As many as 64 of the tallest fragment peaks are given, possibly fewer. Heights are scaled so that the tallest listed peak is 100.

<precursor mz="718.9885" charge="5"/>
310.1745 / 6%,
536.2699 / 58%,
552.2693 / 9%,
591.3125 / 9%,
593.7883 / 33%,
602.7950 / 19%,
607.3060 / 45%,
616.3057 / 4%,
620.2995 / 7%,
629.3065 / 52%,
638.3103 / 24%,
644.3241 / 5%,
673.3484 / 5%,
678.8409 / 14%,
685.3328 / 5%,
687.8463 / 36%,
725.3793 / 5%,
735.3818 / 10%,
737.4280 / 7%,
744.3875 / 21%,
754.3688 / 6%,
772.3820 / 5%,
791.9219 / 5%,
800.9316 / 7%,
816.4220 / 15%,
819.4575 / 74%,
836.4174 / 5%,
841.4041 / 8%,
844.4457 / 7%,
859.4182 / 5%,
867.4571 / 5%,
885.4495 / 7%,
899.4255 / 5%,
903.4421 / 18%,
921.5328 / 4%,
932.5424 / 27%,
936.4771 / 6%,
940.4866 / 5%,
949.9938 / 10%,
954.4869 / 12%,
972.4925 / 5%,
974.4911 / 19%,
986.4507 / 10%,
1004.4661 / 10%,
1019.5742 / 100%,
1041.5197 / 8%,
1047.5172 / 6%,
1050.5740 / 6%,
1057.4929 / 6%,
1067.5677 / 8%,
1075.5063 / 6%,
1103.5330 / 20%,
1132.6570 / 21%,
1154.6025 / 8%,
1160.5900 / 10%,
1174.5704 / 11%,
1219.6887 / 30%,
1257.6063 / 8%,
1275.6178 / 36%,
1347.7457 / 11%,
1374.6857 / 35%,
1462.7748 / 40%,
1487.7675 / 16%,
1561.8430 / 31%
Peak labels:
ion	m/z
y2 +YK	310.17
y4 +PE	536.27
y5 +A	607.31
y7 +VL	819.46
y8 +I	932.54
y9 +S	1019.57
y10 +I	1132.66
y11 +S	1219.69
y12 +Q	1347.75
y13 +D	1462.77
y14 +V	1561.84
b5	591.31
b7 +PQ	816.42
b9 +SA	974.49
b10 +E	1103.53
b10^2	552.27
b11^2 +T	602.80
b12 +A	1275.62
b12^2	638.31
b13 +V	1374.69
b13^2	687.85
b14 +L	1487.77
b14^2	744.39
b15^2 +L	800.93
b16^2 +S	844.45
b8-18	885.45
b11-18^2	593.79
b12-18	1257.61
b12-18^2	629.31
b13-18^2	678.84
b14-18^2	735.38
b15-18^2	791.92
b19-18^2	949.99
Peptide: VTFKDPQSAETAVLLSGATIVDQSISIVLAPEYK, probability 0.99
Mods: none; Molecular formula: C162H264N38O53; Calculated monoisotopic mass: 3589.9131 Da; Precursor mass error: -1.9 ppm; Cleavages seen: 21 of 33; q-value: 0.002; Neutral mass: 3589.906 Da; Termini: one end was not made by the enzyme; Residues whose order the peaks leave open: V1-D5, P6-Q7, S8-A9, G17-I20, V28-L29, P31-E32, Y33-K34

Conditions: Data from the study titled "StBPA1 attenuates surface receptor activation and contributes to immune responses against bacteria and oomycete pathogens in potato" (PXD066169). Sampled organism(s): Solanum tuberosum. Protein digestion was performed with trypsin. Mass spectrometer: Q Exactive.